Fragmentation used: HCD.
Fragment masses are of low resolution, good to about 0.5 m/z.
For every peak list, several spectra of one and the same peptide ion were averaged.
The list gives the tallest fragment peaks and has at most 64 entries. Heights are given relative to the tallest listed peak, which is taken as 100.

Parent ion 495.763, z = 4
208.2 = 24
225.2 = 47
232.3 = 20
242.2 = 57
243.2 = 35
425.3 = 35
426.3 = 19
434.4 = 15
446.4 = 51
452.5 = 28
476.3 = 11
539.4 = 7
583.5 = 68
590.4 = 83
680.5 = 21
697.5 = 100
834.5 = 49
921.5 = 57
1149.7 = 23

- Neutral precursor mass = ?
  Evaluating 4 × (m/z − 1.00728) gives 1979.023 Da.

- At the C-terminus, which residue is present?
  Arginine [R].

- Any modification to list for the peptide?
  No, nothing to report.

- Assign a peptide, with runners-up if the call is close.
  * LQALEYLDLSHNHLTGR, probability 99%

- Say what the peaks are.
  232.3 [y2], 446.4 [y4], 583.5 [y5], 697.5 [y6], 834.5 [y7], 921.5 [y8], 1149.7 [y10], 476.3 [y12+++], 242.2 [b2], 680.5 [y6-NH3], 452.5 [y8-H2O++], 225.2 [b2-NH3]

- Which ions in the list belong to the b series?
  b2.

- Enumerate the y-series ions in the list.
  y2, y4, y5, y6, y7, y8, y10 and y12.

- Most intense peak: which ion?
  Ion y6 is the peak at m/z 697.5: the last 6 residues (NHLTGR), charge 1+.

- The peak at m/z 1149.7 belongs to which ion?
  m/z 1149.7 is y10: the last 10 residues (DLSHNHLTGR), charge 1+.